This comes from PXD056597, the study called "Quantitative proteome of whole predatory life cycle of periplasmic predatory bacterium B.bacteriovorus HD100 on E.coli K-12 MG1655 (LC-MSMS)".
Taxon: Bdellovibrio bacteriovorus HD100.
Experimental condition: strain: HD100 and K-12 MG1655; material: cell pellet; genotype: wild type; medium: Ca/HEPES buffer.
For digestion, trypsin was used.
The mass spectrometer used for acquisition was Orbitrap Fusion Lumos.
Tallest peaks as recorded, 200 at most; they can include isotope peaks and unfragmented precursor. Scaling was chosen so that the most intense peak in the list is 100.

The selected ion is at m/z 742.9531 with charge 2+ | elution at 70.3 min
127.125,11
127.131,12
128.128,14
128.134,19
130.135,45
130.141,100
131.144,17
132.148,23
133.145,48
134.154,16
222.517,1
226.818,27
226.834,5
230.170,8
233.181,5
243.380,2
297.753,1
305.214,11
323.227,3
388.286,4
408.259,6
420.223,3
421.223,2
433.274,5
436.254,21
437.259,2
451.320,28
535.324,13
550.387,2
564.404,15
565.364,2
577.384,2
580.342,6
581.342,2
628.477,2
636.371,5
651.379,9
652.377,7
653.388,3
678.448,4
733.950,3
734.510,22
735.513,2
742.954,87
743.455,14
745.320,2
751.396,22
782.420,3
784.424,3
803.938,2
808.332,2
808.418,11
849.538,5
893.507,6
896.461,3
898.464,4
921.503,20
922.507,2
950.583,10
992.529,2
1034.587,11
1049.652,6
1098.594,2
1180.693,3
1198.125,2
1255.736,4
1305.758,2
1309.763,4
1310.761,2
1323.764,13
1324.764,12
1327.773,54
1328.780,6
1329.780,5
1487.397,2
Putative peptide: (+304.21)-MISDGILK(+304.21)
Reliability: secure, 99%
Modifications: a TMTpro tag on the N-terminus and a TMTpro tag on K8 | Formula: C54[13C]14H119N11[15N]4O18S | Calculated mass: 1483.8929 Da | Error: -0.9 ppm | Intensity explained: 70% | Backbone bonds with an ion: 6 of 7 | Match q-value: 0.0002 | Protein: Adventurous gliding motility protein S (AZI85_03975, A0A150WLB4) | Organism: Bdellovibrio bacteriovorus | Precursor neutral mass: 1483.892 Da | Stretches of unproven order: I2-S3
Fragment matches: tag reporter at 127.125; tag reporter at 127.131; tag reporter at 128.128; tag reporter at 128.134; tag reporter at 130.135; tag reporter at 130.141; tag reporter at 131.144; tag reporter at 132.148; tag reporter at 133.145; tag reporter at 134.154; cleaved tag at 305.214; a1 at 408.259; b1 at 436.254; b1 isotope at 437.259; y1 at 451.320; y2 at 564.404; b3 at 636.371; precursor-H2O++ at 733.950; y4 at 734.510; y4 isotope at 735.513; precursor++ at 742.954; precursor++ isotope at 743.455; b4 at 751.396; b5 at 808.418; y5 at 849.538; a6 at 893.507; b6 at 921.503; b6 isotope at 922.507; b7 at 1034.587; y7 at 1049.652
Looks chimeric with: (+304.21)-GAFAMGGM(+15.99)AAFIPSK(+304.21)DEEHNNQVLNK(+304.21) [z=5] - b2 at 433.274; y2 at 565.364; b3 at 580.342; b4 at 651.379; y3 at 678.448; b5 at 782.420; b7 at 896.461